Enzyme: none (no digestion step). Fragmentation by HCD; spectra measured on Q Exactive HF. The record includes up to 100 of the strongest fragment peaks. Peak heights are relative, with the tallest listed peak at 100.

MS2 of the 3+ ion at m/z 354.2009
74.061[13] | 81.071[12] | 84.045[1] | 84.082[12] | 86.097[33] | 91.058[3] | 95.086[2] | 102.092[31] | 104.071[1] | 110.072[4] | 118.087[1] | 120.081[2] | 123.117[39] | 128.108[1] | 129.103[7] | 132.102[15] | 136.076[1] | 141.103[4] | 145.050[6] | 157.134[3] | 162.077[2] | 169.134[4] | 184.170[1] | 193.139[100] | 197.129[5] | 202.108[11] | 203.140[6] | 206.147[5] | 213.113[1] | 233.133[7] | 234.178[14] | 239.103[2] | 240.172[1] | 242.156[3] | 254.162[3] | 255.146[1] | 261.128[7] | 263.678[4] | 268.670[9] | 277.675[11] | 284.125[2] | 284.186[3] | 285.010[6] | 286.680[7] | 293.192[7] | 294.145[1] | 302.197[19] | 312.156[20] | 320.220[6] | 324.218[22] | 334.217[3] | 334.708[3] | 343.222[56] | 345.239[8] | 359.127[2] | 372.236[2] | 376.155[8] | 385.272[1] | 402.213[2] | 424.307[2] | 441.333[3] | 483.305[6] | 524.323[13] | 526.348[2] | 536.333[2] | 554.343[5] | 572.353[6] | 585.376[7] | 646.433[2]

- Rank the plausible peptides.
  M(+15.99)IDPRTKAL [95%]

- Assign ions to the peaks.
  74.061	Imm-T
84.082	Imm-K-NH3
86.097	Imm-L/I
132.102	y1
197.129	b2-CH4SO
203.140	y2
233.133	a2
261.128	b2
312.156	b3-CH4SO
334.217	y6-H2O++
334.708	y6-NH3++
343.222	y6++
376.155	b3
483.305	PRTK internal
554.343	PRTKA internal

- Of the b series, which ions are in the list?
  b2 and b3.

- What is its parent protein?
  WD repeat-containing protein 75 (WDR75, Q8IWA0), residues 341 to 349.

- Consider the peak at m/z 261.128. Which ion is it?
  You are looking at b2 at m/z 261.128, which corresponds to the first 2 residues (MI), charge 1+.